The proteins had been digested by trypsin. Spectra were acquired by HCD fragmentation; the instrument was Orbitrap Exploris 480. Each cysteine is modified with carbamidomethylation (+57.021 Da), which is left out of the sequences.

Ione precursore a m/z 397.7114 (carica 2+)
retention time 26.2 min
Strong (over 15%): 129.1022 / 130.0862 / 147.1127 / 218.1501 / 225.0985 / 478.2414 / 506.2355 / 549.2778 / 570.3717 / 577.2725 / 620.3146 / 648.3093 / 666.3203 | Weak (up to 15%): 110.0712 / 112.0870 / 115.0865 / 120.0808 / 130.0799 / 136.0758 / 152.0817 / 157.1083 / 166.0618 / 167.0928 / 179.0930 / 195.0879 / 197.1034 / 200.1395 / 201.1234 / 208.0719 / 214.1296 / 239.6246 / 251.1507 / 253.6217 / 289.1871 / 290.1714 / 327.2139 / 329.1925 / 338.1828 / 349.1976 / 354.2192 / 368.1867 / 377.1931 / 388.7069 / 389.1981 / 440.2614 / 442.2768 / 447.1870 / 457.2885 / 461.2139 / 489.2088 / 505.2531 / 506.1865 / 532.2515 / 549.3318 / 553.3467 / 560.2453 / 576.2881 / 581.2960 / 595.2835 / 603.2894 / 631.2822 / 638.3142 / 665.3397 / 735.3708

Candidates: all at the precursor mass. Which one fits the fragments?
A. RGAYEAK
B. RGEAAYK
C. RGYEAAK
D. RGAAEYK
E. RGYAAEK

Answer C: RGYEAAK. The b and y ions that match come to 7 for A, 5 for B, 11 for C, 5 for D and 6 for E.

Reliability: very strong
Assignments: {"112.0870": "imm(R-NH3)", "129.1022": "y1-H2O", "130.0862": "y1-NH3", "136.0758": "imm(Y)", "147.1127": "y1", "197.1034": "b2-NH3", "200.1395": "y2-H2O", "201.1234": "y2-NH3", "214.1296": "b2", "218.1501": "y2", "253.6217": "b4^2", "289.1871": "y3", "349.1976": "a3", "377.1931": "b3", "388.7069": "parent-H2O^2", "389.1981": "parent-NH3^2", "478.2414": "a4", "489.2088": "b4-NH3", "506.2355": "b4", "549.2778": "a5", "560.2453": "b5-NH3", "577.2725": "b5", "581.2960": "y5", "620.3146": "a6", "631.2822": "b6-NH3", "638.3142": "y6", "648.3093": "b6"}